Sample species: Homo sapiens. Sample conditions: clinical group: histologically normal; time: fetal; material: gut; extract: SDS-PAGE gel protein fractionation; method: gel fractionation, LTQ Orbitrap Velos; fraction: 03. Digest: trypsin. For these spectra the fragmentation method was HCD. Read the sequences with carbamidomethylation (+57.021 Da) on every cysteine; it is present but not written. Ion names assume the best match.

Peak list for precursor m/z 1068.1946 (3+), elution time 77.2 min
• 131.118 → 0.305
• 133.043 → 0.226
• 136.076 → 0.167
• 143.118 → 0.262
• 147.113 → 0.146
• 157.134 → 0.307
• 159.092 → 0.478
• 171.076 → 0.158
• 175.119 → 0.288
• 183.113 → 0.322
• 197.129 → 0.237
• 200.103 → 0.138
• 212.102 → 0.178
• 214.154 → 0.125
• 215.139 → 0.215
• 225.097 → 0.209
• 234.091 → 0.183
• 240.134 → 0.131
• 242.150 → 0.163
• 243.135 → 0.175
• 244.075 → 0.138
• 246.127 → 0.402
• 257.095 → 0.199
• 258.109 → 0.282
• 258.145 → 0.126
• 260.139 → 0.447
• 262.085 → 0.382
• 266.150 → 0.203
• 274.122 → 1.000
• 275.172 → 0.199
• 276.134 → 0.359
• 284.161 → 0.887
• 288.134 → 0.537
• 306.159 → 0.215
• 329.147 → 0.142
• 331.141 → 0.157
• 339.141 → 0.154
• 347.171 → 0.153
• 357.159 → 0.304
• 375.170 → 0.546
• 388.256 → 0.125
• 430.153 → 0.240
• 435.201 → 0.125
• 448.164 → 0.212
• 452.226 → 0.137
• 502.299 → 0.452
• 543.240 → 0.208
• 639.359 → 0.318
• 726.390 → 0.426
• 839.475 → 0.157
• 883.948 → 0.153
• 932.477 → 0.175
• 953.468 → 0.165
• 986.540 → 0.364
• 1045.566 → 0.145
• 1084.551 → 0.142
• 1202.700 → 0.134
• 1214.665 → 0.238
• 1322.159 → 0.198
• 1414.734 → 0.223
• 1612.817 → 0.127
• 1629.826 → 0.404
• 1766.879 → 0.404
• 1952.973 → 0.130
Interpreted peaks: 147.113 = y1 +K; 275.172 = y2 +Q; 388.256 = y3 +L; 502.299 = y4 +N; 639.359 = y5 +H; 726.390 = y6 +S; 839.475 = y7 +L; 986.540 = y8 +F; 1214.665 = y10 +LD; 1414.734 = y12 +AE; 1629.826 = y14 +SQ; 1766.879 = y15 +H; 883.948 = y15^2; 1952.973 = y17 +SV; 274.122 = b2 +IC; 375.170 = b3 +T; 258.145 = y2-NH3; 1084.551 = y9-NH3; 357.159 = b3-H2O; 543.240 = b4-H2O; 246.127 = a2; 347.171 = a3; 197.129 = internal LT-H2O; 200.103 = internal QA; 214.154 = internal LQ-CO; 215.139 = internal LT; 225.097 = internal HS; 234.091 = internal CT-CO; 242.150 = internal LQ; 243.135 = internal EL; 244.075 = internal CT-H2O; 260.139 = internal TW-CO; 262.085 = internal CT; 276.134 = internal FQ; 288.134 = internal TW; 329.147 = internal QAE; 339.141 = internal SHN; 430.153 = internal CTW-H2O; 435.201 = internal TWF; 448.164 = internal CTW; 452.226 = internal VHSQ; 133.043 = imm C(cam); 159.092 = imm W
Proposed peptide: ICTWFQAELTSVHSQAELDFLSHNLQK
Reliability: firm
Modified residues: only the fixed ones
Calculated monoisotopic mass: 3201.5553 Da
Intensity explained: 70%
Cleavages seen: 15 of 26
Source protein: C-type mannose receptor 2 (MRC2, Q9UBG0)
Protein positions: 852-878
Order not fixed by the main ion series: I1-C2, W4-T10, S11-V12, S14-Q15, A16-E17, L18-D19